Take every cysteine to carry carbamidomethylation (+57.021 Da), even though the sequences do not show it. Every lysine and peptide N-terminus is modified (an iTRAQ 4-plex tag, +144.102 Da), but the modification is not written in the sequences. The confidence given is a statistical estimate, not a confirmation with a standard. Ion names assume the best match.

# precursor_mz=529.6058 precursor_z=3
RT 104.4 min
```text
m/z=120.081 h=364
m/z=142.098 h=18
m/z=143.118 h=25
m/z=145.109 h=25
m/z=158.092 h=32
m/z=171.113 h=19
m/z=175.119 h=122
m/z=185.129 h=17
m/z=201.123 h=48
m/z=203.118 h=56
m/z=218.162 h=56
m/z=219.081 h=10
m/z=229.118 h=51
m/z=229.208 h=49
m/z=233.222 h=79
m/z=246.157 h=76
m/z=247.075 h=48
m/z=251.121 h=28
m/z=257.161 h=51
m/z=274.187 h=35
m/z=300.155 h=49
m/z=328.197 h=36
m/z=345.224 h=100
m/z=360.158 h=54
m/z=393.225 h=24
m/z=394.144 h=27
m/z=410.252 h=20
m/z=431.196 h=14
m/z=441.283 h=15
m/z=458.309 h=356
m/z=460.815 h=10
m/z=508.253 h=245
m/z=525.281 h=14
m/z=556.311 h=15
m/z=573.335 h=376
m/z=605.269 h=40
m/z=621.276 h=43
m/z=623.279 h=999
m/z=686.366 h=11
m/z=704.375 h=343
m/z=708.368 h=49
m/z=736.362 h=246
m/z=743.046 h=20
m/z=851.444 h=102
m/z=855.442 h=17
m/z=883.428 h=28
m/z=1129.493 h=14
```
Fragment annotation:
175.119	y1
274.187	y2
345.224	y3
458.309	y4
573.335	y5
704.375	y6
851.444	y7
246.157	b1
393.225	b2
508.253	b3
623.279	b4
736.362	b5
883.428	b6
1129.493	b8
158.092	y1-NH3
257.161	y2-NH3
328.197	y3-NH3
441.283	y4-NH3
556.311	y5-NH3
686.366	y6-H2O
605.269	b4-H2O
218.162	a1
708.368	a5
855.442	a6
143.118	internal AV-CO
171.113	internal AV
185.129	internal LA
201.123	internal DL-CO
219.081	internal MD-CO
229.118	internal DL
247.075	internal MD
300.155	internal DLA
360.158	internal MDL
394.144	internal FMD
431.196	internal MDLA
120.081	imm F
145.109	tag ion
Best hit: TFDDLFMDLAVR
Certainty: 99%
Mods: only the fixed ones
Bond coverage: 11 of 11
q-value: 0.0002
Observed mass: 1585.796 Da
Order not fixed by the main ion series: none

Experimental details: Source organism: Neisseria gonorrhoeae. The digest was prepared with trypsin. Instrument for these spectra: Q Exactive.